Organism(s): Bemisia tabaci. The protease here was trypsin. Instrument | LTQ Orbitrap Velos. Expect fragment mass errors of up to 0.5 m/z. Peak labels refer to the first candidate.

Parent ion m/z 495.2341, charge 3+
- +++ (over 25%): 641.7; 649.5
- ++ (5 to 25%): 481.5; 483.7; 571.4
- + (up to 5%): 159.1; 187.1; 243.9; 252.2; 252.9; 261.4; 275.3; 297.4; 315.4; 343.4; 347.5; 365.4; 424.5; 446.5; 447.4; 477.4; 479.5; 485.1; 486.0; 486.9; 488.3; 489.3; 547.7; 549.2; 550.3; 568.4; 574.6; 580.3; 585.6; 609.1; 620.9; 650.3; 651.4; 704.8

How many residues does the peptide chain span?
Number of residues: 13.

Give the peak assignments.
187.1 (b2); 243.9 (b3); 275.3 (y2); 481.5 (y8-NH3^2); 571.4 (y9^2); 620.9 (y10^2); 649.5 (y11^2)

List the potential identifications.
  GEGVYMWDVDGKK (confidence 0.99)

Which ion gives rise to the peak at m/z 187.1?
m/z: 187.1 | Ion: b2 | Description: the first 2 residues (GE), charge 1+

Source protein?
Ornithine aminotransferase (A0A7S5LIY3), residues 91 to 103 (not unique: other genes encoding it, 1).

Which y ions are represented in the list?
y2, y9, y10 and y11.

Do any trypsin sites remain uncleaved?
1 in total, after K12.